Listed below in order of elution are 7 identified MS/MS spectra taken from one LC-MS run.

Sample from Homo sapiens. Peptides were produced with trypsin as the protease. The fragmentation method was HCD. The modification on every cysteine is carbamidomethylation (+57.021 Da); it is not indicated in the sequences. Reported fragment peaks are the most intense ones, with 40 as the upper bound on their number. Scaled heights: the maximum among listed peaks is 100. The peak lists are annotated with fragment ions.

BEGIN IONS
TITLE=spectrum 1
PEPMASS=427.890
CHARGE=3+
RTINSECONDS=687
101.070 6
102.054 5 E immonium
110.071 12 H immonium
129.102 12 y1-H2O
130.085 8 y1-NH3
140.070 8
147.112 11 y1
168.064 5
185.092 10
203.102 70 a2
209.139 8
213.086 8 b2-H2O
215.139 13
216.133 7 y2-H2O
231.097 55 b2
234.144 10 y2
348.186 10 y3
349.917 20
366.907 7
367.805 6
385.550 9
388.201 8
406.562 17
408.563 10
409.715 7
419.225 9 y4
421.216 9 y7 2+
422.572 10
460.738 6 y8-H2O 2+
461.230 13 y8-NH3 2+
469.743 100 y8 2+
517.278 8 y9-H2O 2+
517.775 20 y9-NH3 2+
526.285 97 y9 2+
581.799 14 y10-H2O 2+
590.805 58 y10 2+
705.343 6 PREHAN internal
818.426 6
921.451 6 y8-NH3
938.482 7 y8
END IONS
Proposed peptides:
1) TELPREHANSK (99%)
Chemical formula: C53H88N18O19; Matched intensity: 79%; Protein match: SPARC-like protein 1 (SPARCL1, Q14515); Order not fixed by the main ion series: R5-H7

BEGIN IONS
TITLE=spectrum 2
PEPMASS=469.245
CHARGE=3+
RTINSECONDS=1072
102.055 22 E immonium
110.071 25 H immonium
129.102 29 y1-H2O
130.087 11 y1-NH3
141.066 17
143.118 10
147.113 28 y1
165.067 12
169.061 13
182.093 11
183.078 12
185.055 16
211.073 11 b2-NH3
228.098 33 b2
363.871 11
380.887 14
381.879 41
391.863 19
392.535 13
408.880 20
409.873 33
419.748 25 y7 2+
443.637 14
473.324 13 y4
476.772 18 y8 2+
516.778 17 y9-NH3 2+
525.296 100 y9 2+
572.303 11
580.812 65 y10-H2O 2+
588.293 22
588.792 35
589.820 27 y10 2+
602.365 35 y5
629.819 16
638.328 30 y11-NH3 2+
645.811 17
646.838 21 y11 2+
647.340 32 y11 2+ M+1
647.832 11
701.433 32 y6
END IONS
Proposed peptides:
1) (ac)-ANEPNHVELGRK (99%)
Chemical formula: C59H96N20O20; Matched intensity: 61%; Protein match: Vacuolar protein sorting-associated protein 18 homolog (VPS18, Q9P253); Order not fixed by the main ion series: L9-R11

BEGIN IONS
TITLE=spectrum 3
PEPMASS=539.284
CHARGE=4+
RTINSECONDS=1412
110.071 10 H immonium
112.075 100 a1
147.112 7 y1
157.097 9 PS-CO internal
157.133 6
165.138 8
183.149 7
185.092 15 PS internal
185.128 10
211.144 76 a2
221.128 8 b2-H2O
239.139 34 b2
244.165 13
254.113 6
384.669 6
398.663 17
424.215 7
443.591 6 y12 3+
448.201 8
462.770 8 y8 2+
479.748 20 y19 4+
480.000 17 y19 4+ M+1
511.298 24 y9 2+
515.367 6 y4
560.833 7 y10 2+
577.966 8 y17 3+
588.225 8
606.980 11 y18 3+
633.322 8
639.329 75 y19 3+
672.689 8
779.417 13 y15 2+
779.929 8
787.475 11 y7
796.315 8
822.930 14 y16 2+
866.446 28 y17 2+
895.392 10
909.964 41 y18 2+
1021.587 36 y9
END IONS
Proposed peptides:
1) (ac)-PVPSSSGGDAHVPHGSQVIRK (99%)
Chemical formula: C92H148N30O30; Matched intensity: 81%; Protein match: Presequence protease, mitochondrial (PITRM1, Q5JRX3); Order not fixed by the main ion series: P1-V2, G7-D9, A10-H11, G15-Q17, V18-R20

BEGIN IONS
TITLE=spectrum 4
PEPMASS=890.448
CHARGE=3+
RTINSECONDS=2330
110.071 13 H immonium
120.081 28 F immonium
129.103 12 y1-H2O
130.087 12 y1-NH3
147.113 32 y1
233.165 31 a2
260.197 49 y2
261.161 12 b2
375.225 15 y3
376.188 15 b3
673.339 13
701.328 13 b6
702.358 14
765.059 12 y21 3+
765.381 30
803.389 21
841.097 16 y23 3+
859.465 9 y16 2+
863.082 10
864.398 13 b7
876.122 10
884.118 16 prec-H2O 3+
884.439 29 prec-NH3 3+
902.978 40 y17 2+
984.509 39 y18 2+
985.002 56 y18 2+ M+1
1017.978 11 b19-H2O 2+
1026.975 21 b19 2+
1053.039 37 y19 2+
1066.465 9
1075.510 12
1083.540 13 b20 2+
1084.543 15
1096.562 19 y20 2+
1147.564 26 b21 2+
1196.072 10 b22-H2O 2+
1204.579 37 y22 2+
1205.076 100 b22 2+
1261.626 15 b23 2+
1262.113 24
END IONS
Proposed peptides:
1) FLDTSHYSTAGSSSVREINLQDIK via the M+1 peak (90%)
Chemical formula: C115H182N32O41; Matched intensity: 82%; Protein match: Exocyst complex component 4 (EXOC4, Q96A65); Order not fixed by the main ion series: T9-N19

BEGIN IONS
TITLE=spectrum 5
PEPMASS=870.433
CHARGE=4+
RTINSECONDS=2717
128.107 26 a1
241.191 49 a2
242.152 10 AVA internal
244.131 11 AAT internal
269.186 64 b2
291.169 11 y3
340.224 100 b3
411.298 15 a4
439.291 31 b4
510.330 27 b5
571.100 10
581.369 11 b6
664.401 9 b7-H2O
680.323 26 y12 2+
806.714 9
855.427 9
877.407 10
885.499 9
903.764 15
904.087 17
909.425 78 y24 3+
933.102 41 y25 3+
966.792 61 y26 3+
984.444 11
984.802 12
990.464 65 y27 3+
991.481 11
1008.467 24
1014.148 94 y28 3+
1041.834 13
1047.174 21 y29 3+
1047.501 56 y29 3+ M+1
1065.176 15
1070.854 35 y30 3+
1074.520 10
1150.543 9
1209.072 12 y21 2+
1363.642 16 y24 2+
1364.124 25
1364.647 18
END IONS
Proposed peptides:
1) (ac)-LLAVAATAPPDAPNREEVFDERAANFENHSGK (90%)
Chemical formula: C151H232N44O51; Matched intensity: 79%; Protein match: Vinculin (VCL, P18206); Order not fixed by the main ion series: L1-L2, P9-D11, A12-D20, E21-H29, S30-K32

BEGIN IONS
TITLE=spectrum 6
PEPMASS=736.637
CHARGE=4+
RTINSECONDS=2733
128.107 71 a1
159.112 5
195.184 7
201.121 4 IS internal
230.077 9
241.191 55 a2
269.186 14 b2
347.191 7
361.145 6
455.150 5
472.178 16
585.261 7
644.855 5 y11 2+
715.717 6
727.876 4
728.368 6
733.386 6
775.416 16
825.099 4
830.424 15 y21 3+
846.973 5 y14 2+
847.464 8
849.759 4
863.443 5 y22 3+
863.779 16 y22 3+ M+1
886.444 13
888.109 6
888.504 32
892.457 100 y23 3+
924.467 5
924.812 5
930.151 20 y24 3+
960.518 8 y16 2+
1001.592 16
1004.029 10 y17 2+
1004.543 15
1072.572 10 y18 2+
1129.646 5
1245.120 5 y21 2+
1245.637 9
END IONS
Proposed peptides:
1) (ac)-LISVDTEHSNIYLQNGPDRIGRLYK (90%)
Chemical formula: C130H207N37O41; Matched intensity: 61%; Protein match: Ceruloplasmin (CP, P00450); Order not fixed by the main ion series: D5-E7, N10-I11, Y12-Q14, N15-K25

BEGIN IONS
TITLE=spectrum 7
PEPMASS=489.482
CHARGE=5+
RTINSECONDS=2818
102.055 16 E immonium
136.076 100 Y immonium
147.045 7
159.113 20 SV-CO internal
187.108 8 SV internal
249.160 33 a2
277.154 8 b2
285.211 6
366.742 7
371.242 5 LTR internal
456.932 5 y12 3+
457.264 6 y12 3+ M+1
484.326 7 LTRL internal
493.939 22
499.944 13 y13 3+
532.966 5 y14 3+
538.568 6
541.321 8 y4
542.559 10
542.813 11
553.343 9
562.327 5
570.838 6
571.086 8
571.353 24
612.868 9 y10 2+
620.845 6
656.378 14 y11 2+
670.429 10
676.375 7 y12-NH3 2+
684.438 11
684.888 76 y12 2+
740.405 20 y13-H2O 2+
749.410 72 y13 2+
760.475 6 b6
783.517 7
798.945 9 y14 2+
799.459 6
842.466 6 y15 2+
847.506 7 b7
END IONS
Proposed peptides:
1) YLTRLLSVEGSTLREALTHRK (90%)
Chemical formula: C107H183N33O32; Matched intensity: 74%; Protein match: Unconventional myosin-Ic (MYO1C, O00159); Order not fixed by the main ion series: Y1-L2, T3-L6, T12-L17, T18-K21